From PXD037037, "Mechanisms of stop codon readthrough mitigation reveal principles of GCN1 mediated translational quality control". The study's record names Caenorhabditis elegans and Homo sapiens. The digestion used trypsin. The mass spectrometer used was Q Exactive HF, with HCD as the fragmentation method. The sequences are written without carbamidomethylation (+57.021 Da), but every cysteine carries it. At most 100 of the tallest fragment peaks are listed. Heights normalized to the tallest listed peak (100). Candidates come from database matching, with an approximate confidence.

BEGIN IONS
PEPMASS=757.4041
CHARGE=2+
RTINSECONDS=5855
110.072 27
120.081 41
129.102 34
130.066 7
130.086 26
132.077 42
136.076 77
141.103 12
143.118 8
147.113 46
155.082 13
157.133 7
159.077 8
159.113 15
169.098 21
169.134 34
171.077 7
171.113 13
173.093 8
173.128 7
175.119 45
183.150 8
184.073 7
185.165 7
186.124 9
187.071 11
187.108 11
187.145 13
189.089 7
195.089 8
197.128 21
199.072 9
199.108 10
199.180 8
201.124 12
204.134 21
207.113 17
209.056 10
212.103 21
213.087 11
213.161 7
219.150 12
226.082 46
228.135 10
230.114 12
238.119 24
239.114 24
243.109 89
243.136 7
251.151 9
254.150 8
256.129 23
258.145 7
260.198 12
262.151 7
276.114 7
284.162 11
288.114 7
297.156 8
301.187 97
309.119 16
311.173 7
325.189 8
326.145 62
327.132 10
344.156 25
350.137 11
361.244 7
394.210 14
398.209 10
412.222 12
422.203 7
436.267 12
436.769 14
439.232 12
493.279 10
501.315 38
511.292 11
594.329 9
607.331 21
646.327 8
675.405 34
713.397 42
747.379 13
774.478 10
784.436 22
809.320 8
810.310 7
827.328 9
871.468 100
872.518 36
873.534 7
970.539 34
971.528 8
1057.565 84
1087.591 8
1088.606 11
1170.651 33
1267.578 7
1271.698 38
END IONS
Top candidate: NQTLSVSAPDLAAAR
Estimated confidence: secure
Runners-up: none close
Intensity explained: 37%
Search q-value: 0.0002
Protein: E3 ubiquitin-protein ligase hecd-1 (hecd-1, V6CLA2)
Residues: 1714-1728
Neutral mass: 1512.794 Da
Order not shown by the fragments: N1-Q2, P9-D10, L11-A14
Fragment matches: 175.119: y1 | 226.082: b2-NH3 | 238.119: internal SAP-H2O | 243.109: b2 | 256.129: internal SAP | 258.145: internal VSA | 326.145: b3-H2O | 327.132: b3-NH3 | 344.156: b3 | 439.232: b4-H2O | 501.315: y5 | 713.397: y7 | 784.436: y8 | 871.468: y9 | 970.539: y10 | 1057.565: y11 | 1170.651: y12 | 1271.698: y13